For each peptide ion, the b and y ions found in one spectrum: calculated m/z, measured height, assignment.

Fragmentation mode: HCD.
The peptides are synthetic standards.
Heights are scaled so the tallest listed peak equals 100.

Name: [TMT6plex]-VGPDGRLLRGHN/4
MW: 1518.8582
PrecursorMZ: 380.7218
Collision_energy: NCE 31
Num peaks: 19
133.061 30 y1
308.182 100 y8^3
327.141 1 y3
329.239 20 b1
355.209 2 y6^2
378.876 2 y10^3
386.260 37 b2
397.883 1 y11^3
398.582 3 b9^3
406.235 2 b6^2
417.589 4 b10^3
461.770 5 y8^2
462.777 1 b7^2
463.276 18 b11^3
519.284 4 y9^2
567.810 1 y10^2
596.326 5 y5
598.340 41 b4
625.880 4 b10^2

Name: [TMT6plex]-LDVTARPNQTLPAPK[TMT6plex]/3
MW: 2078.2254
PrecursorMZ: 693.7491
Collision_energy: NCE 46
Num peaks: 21
237.168 4 y2^2
343.254 15 b1
376.276 23 y1
443.271 3 b6^2
458.281 58 b2
473.328 100 y2
544.366 11 y3
548.819 3 b8^2
557.350 22 b3
612.849 3 b9^2
641.418 23 y4
658.397 22 b4
663.372 7 b10^2
711.425 5 y11^2
719.914 3 b11^2
729.434 14 b5
754.502 2 y5
768.441 2 b12^2
811.483 2 y13^2
885.536 2 b6
1325.737 1 b10

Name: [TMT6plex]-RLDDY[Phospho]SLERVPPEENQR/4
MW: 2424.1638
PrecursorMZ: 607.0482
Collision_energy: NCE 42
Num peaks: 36
175.119 39 y1
193.639 22 b1^2
250.181 3 b2^2
303.178 6 y2
307.695 100 b3^2
365.208 62 b4^2
386.271 6 b1
386.683 14 y6^2
417.220 20 y3
435.209 21 y7^2
486.571 37 b9^3
486.723 13 b5^2
499.355 2 b2
519.594 9 b10^3
530.239 34 b6^2
546.263 24 y4
551.945 7 b11^3
562.794 12 y9^2
584.296 3 b12^3
586.781 10 b7^2
614.382 3 b3
627.315 15 y10^2
651.302 25 b8^2
670.324 2 b14^3
675.306 16 y5
683.857 6 y11^2
708.338 6 b15^3
727.373 15 y12^2
729.409 4 b4
772.358 45 y6
778.887 3 b10^2
848.888 7 y13^2
869.411 59 y7
906.402 6 y14^2
968.480 11 y8
1059.471 3 b6

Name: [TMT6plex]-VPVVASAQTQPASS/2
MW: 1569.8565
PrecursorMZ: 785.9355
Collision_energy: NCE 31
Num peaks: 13
193.082 7 y2
264.119 5 y3
329.239 22 b1
361.172 100 y4
489.230 3 y5
525.360 10 b3
624.428 19 b4
695.465 28 b5
782.497 19 b6
853.534 26 b7
981.593 20 b8
1082.641 13 b9
1210.699 37 b10

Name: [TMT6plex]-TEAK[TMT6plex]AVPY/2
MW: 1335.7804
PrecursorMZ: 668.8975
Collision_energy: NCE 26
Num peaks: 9
279.134 11 y2
444.781 2 b4^2
460.260 2 b2
480.300 12 b5^2
529.834 100 b6^2
578.361 2 b7^2
877.534 1 y6
959.593 2 b5
1058.661 6 b6

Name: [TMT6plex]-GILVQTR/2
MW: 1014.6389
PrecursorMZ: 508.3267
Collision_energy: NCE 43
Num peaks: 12
175.119 50 y1
276.167 9 y2
287.192 24 b1
365.235 3 y6^2
400.276 61 b2
404.225 7 y3
503.294 8 y4
513.360 100 b3
612.428 38 b4
616.378 10 y5
729.462 4 y6
740.487 10 b5

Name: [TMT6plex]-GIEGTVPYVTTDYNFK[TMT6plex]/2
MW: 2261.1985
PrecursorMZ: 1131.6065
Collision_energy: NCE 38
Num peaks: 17
287.192 24 b1
376.276 36 y1
400.276 21 b2
523.344 31 y2
529.318 29 b3
586.340 29 b4
637.387 21 y3
687.387 100 b5
786.456 54 b6
800.450 48 y4
915.477 6 y5
1016.525 9 y6
1046.572 11 b8
1117.573 13 y7
1145.640 6 b9
1216.641 5 y8
1476.757 25 y10

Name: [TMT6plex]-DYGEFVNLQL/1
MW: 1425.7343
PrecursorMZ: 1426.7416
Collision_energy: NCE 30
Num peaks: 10
260.160 3 y2
345.197 22 b1
508.260 18 b2
565.282 12 b3
694.325 60 b4
841.393 91 b5
940.461 98 b6
1054.504 100 b7
1167.588 73 b8
1295.647 56 b9

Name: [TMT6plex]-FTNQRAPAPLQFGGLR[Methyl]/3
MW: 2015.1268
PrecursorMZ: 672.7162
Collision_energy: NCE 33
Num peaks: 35
189.135 74 y1
302.219 3 y2
359.240 2 y3
377.239 20 b1
416.262 12 y4
438.748 100 b5^2
451.266 32 y8^2
474.267 44 b6^2
478.286 13 b2
486.785 2 y9^2
522.793 4 b7^2
535.311 12 y10^2
558.312 48 b8^2
563.330 20 y5
570.830 6 y11^2
592.329 16 b3
606.838 6 b9^2
648.880 6 y12^2
663.380 26 b10^2
691.389 20 y6
712.910 6 y13^2
720.388 11 b4
727.409 45 b11^2
769.931 6 y14^2
800.943 11 b12^2
804.473 7 y7
820.455 23 y15^2
829.454 12 b13^2
857.965 42 b14^2
901.525 43 y8
914.507 30 b15^2
972.562 7 y9
1069.615 41 y10
1115.616 3 b8
1140.652 19 y11

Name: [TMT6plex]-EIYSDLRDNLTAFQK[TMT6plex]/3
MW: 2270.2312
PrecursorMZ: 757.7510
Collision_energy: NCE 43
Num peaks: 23
359.213 100 b1
376.276 47 y1
472.297 43 b2
504.334 23 y2
553.806 2 b7^2
611.319 5 b8^2
635.360 20 b3
651.403 18 y3
661.375 1 y9^2
668.341 3 b9^2
717.917 30 y10^2
722.440 18 y4
724.883 1 b10^2
775.407 3 b11^2
810.925 2 b12^2
823.488 12 y5
837.419 58 b5
900.478 1 y13^2
936.572 2 y6
948.489 2 b14^2
950.503 6 b6
957.020 2 y14^2
1165.641 2 y8

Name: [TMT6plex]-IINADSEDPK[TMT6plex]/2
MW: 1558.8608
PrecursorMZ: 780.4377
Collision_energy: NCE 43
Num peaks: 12
343.254 43 b1
376.276 15 y1
456.338 14 b2
473.328 100 y2
570.381 13 b3
588.355 1 y3
641.418 3 b4
756.445 10 b5
804.430 2 y5
843.477 2 b6
972.520 2 b7
1087.547 6 b8

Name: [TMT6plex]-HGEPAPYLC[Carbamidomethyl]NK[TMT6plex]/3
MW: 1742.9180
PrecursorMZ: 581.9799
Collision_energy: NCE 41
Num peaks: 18
184.118 4 b1^2
212.629 3 b2^2
277.150 17 b3^2
325.678 78 y3^2
361.195 26 b5^2
367.229 31 b1
376.276 33 y1
409.722 9 b6^2
424.251 16 b2
490.319 50 y2
512.278 2 y6^2
553.293 100 b3
650.349 99 y3
721.383 91 b5
763.433 35 y4
926.497 12 y5
981.499 8 b7
1023.549 6 y6

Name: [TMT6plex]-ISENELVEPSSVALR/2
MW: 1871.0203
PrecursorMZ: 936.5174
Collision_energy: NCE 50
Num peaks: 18
175.119 100 y1
288.203 10 y2
343.254 61 b1
359.240 10 y3
430.286 42 b2
458.309 6 y4
545.341 5 y5
559.329 42 b3
632.373 2 y6
673.372 56 b4
729.425 22 y7
802.414 85 b5
858.468 1 y8
915.498 22 b6
957.536 1 y9
1014.567 4 b7
1070.620 1 y10
1143.609 1 b8